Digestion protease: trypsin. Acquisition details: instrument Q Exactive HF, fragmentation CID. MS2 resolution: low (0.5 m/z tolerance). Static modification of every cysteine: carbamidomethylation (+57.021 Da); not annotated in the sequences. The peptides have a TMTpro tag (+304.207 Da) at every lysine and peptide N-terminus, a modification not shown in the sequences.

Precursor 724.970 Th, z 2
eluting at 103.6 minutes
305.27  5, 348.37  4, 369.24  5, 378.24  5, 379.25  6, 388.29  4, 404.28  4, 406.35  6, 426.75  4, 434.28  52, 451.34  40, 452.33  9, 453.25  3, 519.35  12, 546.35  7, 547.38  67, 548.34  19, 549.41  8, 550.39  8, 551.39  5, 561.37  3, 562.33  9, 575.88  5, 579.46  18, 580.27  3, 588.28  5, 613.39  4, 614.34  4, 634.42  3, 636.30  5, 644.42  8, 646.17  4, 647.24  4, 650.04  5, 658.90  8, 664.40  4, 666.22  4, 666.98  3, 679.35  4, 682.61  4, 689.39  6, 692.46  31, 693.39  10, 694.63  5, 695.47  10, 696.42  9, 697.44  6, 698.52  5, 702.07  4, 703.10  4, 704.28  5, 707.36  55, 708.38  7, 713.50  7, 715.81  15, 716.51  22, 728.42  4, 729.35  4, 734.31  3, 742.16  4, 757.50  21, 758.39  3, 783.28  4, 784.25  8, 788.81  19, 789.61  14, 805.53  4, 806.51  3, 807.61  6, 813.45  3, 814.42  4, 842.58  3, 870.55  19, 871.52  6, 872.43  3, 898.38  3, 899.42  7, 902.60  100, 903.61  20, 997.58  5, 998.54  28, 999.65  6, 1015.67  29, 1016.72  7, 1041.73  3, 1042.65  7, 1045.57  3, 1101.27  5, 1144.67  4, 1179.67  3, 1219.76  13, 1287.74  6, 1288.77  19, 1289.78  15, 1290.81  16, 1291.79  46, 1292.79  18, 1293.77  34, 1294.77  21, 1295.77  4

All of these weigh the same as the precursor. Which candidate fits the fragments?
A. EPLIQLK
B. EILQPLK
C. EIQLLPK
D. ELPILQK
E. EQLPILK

D
b and y ions with a match: 8 for A, 8 for B, 8 for C, 12 for D and 5 for E.

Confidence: high
Assignments:
m/z 451.34: y1+
m/z 579.46: y2+
m/z 692.46: y3+
m/z 805.53: y4+
m/z 902.60: y5+
m/z 1015.67: y6+
m/z 434.28: b1+
m/z 547.38: b2+
m/z 644.42: b3+
m/z 757.50: b4+
m/z 870.55: b5+
m/z 998.54: b6+
m/z 561.37: y2-H2O+
m/z 562.33: y2-NH3+
m/z 406.35: a1+
m/z 519.35: a2+
m/z 842.58: a5+
m/z 715.81: parent-H2O++
m/z 452.33: y1+ iso1
m/z 548.34: b2+ iso1
m/z 580.27: y2+ iso1
m/z 693.39: y3+ iso1
m/z 758.39: b4+ iso1
m/z 871.52: b5+ iso1
m/z 903.61: y5+ iso1
m/z 999.65: b6+ iso1
m/z 1016.72: y6+ iso1